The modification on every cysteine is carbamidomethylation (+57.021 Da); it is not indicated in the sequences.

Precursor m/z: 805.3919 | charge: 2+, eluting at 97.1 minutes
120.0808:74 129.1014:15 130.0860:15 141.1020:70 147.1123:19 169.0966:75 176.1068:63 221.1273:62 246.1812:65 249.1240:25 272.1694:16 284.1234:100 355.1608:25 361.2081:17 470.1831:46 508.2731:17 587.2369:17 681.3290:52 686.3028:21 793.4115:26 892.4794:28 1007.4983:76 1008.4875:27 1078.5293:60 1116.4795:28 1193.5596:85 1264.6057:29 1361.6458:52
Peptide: FTPADADVDAVFDVK [near certain]
Modified residues: none; Chemical formula: C73H108N16O25; Matched intensity: 86%; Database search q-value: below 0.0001; Order taken from the database: F1-T2, D9-V11
Matched peaks:
immonium F 120.0808
y1-H2O 129.1014
y1-NH3 130.0860
internal-PA-CO 141.1020
y1 147.1123
internal-PA 169.0966
a2 221.1273
y2 246.1812
b2 249.1240
internal-PAD 284.1234
internal-PADA 355.1608
y3 361.2081
internal-PADAD 470.1831
y4 508.2731
y13^2 681.3290
y7 793.4115
y8 892.4794
y9 1007.4983
y10 1078.5293
y11 1193.5596
y12 1264.6057
y13 1361.6458

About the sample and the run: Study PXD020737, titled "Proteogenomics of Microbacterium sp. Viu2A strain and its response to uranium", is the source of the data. Sample from Microbacterium sp. Sample conditions: strain: Viu2A. Digestion: trypsin. MS/MS acquired on Q Exactive HF.